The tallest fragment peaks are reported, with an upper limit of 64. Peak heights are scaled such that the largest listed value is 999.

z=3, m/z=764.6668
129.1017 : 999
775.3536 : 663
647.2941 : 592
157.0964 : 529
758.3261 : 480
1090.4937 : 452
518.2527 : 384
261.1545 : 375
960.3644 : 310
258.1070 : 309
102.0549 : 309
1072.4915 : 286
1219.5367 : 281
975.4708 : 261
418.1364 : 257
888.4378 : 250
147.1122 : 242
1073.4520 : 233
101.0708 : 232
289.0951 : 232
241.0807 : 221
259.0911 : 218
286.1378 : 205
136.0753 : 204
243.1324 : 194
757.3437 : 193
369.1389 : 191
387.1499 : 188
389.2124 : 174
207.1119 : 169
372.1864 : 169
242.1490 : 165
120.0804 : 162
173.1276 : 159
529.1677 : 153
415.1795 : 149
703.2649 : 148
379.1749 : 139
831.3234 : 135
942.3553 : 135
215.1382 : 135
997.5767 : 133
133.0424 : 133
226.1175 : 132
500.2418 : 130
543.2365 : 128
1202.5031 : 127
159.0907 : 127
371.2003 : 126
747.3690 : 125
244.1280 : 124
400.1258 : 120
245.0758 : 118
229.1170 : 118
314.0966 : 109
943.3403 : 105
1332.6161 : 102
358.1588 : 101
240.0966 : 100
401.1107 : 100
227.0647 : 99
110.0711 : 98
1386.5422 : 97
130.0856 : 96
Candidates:
  GVEEQC(cam)QELEDSLQEEQNK (very strong)
Chemical formula: C91H146N26O41S | Calculated monoisotopic mass: 2290.9859 Da | Error: -3.2 ppm | Intensity explained: 88% | Protein: Myosin heavy chain, striated muscle-like isoform X1 (LOC116299520, A0A6P8IE54) | Residues: 988-1006 | Neutral mass: 2290.979 Da | Residues whose order the peaks leave open: G1-V2
Matched peaks: y1 = 147.1122; y2 = 261.1545; y3 = 389.2124; y4 = 518.2527; y5 = 647.2941; y6 = 775.3536; y7 = 888.4378; y8 = 975.4708; y9 = 1090.4937; y10 = 1219.5367; y11 = 1332.6161; b2 = 157.0964; b3 = 286.1378; b4 = 415.1795; b5 = 543.2365; b6 = 703.2649; b7 = 831.3234; b8 = 960.3644; b9 = 1073.4520; b10 = 1202.5031; y1-NH3 = 130.0856; y2-NH3 = 244.1280; y3-H2O = 371.2003; y3-NH3 = 372.1864; y4-H2O = 500.2418; y6-H2O = 757.3437; y6-NH3 = 758.3261; y6-H2O++ = 379.1749; y9-H2O = 1072.4915; b8-H2O = 942.3553; b8-NH3 = 943.3403; b12-H2O = 1386.5422; a2 = 129.1017; int EL-CO = 215.1382; int ED-H2O = 227.0647; int VE = 229.1170; int EQ-H2O = 240.0966; int EE-H2O = 241.0807; int LQ = 242.1490; int EL = 243.1324; int ED = 245.0758; int EQ = 258.1070; int EE = 259.0911; int QC(cam) = 289.0951; int VEE = 358.1588; int EEQ-H2O = 369.1389; int EEQ = 387.1499; int EQC(cam)-H2O = 400.1258; int EQC(cam) = 418.1364; immonium Q = 101.0708; immonium E = 102.0549; immonium C(cam) = 133.0424

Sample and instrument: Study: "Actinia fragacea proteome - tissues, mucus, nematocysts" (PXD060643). organism=Actinia fragacea. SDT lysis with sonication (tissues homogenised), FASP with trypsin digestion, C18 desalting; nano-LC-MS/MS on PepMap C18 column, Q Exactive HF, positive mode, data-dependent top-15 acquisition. Conditions of this sample: extract: SDT buffer protein extract, trypsin digest. Proteins were cut into peptides with trypsin. Recorded on Q Exactive HF.